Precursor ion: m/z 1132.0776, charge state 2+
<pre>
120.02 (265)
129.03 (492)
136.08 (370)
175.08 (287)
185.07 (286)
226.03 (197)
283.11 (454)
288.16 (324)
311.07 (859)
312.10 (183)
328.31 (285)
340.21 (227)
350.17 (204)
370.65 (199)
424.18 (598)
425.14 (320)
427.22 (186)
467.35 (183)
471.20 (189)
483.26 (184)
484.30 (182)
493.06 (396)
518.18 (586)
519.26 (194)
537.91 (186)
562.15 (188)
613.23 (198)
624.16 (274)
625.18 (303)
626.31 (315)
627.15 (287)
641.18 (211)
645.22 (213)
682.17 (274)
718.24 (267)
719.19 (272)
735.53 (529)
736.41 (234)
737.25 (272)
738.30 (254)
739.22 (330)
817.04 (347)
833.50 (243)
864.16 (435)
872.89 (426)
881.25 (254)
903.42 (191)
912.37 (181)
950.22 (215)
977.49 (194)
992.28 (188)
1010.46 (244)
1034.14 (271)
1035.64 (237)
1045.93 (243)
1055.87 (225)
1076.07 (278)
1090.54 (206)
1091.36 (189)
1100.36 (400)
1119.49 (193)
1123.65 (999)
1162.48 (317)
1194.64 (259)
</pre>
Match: FYLLSLINHQTNWDTIER [0.99]
PTMs: none
Chemical formula: C104H155N27O30
Intensity explained: 23%
Bonds covered: 8 of 17
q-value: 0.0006
Organism: Drosophila melanogaster
Measured neutral mass: 2262.141 Da
Residues the ladder does not order: F1-Y2, I7-H9, Q10-D14, T15-E17
Fragment ions:
136.08 imm Y
175.08 y1
283.11 a2
311.07 b2
424.18 b3
518.18 y4
624.16 b5
737.25 b6
864.16 y14^2
1162.48 y9

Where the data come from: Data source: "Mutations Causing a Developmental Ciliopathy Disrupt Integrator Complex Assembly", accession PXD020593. Organisms in this study: Drosophila melanogaster and Homo sapiens. Proteins were proteolysed with trypsin. The spectra were recorded on Orbitrap Fusion. Fragment tolerance: 0.5 m/z.